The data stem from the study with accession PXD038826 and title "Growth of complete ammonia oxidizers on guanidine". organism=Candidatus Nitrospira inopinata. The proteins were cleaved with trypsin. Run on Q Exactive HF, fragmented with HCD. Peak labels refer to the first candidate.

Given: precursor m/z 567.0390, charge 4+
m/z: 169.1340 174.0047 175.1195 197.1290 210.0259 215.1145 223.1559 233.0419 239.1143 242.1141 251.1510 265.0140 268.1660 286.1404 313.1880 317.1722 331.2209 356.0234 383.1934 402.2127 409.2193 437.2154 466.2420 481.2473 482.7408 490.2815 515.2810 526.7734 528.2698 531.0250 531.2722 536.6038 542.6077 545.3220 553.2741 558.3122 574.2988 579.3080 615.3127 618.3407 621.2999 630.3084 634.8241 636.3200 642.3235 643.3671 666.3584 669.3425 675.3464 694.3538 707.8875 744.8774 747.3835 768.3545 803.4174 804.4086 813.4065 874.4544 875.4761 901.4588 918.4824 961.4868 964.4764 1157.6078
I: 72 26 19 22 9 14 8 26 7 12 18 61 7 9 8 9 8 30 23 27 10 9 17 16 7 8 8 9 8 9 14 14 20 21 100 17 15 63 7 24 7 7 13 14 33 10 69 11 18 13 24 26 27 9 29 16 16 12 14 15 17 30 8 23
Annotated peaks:
169.1340 → PV-CO internal
175.1195 → y1
197.1290 → PV internal
223.1559 → IH-CO internal
239.1143 → HT internal
242.1141 → b3
251.1510 → IH internal
268.1660 → PVA internal
286.1404 → VAD internal
383.1934 → PVAD internal
402.2127 → y7^2
409.2193 → y3
437.2154 → ADIH internal
466.2420 → y4
481.2473 → y9^2
531.0250 → y20^4
531.2722 → y20^4 13C
542.6077 → y15^3
553.2741 → y5
579.3080 → y11^2
634.8241 → y12-H2O^2
642.3235 → y18^3
666.3584 → y6
675.3464 → y19^3
694.3538 → y13^2
744.8774 → y14^2
803.4174 → y7
804.4086 → y15-H2O^2
813.4065 → y15^2
874.4544 → y8
961.4868 → y9
1157.6078 → y11
Candidate: SGPVADIHTTEPVSAHISGSFR, 99%
Backbone bonds with an ion: 15 of 21
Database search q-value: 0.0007
Protein match: Plastocyanin-like domain-containing protein (NITINOP_0728, A0A0S4KMV8)
Organism: Candidatus Nitrospira